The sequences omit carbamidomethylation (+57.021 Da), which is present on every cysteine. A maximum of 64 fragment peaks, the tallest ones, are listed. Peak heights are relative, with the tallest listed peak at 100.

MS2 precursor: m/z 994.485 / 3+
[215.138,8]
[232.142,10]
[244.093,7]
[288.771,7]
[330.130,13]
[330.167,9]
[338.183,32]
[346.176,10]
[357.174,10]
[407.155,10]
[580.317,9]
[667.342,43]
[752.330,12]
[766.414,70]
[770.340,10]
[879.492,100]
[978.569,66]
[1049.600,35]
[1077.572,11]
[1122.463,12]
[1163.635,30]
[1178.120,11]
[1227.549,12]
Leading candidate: ISYYDQLCTTMAEELNAVIVSIEYR, probability 90%
Mods: only the fixed ones | Elemental formula: C131H205N31O44S2 | Calculated monoisotopic mass: 2980.4198 Da | Bond coverage: 9 of 24 | Taxon: Mus musculus
Labelled peaks: 338.183: y2, 580.317: y4, 667.342: y5, 766.414: y6, 879.492: y7, 978.569: y8, 1049.600: y9, 1163.635: y10, 770.340: b6, 346.176: b3-H2O, 752.330: b6-H2O, 1227.549: b10-H2O, 244.093: int(DQ), 330.130: int(AEE), 330.167: int(SIE), 407.155: int(YDQ)

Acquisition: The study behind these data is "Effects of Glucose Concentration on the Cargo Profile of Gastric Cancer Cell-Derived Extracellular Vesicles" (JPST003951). Source species: Mus musculus. Experimental condition: strain: GAN-KP gastric cancer cells; material: extracellular vesicles from conditioned medium. Digestion enzyme: trypsin. Acquisition instrument: Q Exactive.